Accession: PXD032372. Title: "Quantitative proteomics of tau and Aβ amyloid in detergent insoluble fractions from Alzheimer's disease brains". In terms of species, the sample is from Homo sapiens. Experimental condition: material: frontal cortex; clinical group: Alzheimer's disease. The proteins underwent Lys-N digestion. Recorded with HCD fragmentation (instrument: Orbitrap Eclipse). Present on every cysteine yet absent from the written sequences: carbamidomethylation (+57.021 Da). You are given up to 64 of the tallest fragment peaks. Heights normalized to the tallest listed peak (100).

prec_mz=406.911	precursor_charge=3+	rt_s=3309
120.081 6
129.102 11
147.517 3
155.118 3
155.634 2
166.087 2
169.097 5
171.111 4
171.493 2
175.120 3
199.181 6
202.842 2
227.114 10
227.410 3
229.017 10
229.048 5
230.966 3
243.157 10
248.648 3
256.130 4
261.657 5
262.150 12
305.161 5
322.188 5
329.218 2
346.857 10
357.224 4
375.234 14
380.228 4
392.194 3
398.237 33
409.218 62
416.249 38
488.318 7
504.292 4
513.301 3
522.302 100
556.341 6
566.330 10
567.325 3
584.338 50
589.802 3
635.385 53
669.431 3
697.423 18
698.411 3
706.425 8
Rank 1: KTVSPALISRF (near certain, 99%)
Molecular formula: C56H95N15O15
Calculated mass: 1217.7132 Da
Share of listed intensity explained: 76%
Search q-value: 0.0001
Protein's organism: Homo sapiens
Stretches of unproven order: K1-V3
Fragment annotation: 120.081 -> Imm-F, 166.087 -> y1, 169.097 -> int. PA, 256.130 -> int. SPA, 261.657 -> y4++, 305.161 -> y2-NH3, 322.188 -> y2, 329.218 -> b3, 357.224 -> int. ISR, 392.194 -> y3-NH3, 398.237 -> b4-H2O, 409.218 -> y3, 416.249 -> b4, 504.292 -> y4-H2O, 513.301 -> b5, 522.302 -> y4, 556.341 -> a6, 566.330 -> b6-H2O, 584.338 -> b6, 635.385 -> y5, 669.431 -> a7, 697.423 -> b7, 706.425 -> y6